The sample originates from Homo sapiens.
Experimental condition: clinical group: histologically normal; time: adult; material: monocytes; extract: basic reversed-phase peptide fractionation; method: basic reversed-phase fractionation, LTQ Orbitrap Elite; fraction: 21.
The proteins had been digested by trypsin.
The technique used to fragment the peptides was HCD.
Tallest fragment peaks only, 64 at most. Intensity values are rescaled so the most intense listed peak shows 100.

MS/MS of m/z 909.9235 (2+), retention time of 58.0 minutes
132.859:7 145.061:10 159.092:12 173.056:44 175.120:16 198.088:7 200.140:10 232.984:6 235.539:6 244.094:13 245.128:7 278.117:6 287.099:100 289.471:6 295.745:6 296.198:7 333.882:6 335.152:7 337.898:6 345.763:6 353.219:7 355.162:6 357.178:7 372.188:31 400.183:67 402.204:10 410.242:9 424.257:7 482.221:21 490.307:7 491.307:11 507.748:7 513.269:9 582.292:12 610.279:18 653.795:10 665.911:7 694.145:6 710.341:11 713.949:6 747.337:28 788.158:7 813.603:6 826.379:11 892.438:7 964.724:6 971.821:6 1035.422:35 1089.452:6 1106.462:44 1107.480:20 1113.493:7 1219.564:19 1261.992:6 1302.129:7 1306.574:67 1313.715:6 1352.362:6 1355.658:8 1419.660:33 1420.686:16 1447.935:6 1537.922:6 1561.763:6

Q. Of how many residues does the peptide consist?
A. The peptide has 14 residues.

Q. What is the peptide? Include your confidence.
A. (carb)-ENLLSLAC(cam)QHQFC(cam)R
Confidence: very high

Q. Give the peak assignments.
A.
175.120 y1
335.152 y2
482.221 y3
610.279 y4
747.337 y5
1035.422 y7
1106.462 y8
1219.564 y9
1306.574 y10
653.795 y10^2
1419.660 y11
710.341 y11^2
173.056 b1
287.099 b2
400.183 b3
513.269 b4
1089.452 y8-NH3
582.292 b5-H2O
145.061 a1
372.188 a3

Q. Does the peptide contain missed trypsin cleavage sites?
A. There are none.

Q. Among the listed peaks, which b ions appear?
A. b1, b2, b3 and b4.

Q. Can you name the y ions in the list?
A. y1, y2, y3, y4, y5, y7, y8, y9, y10 and y11.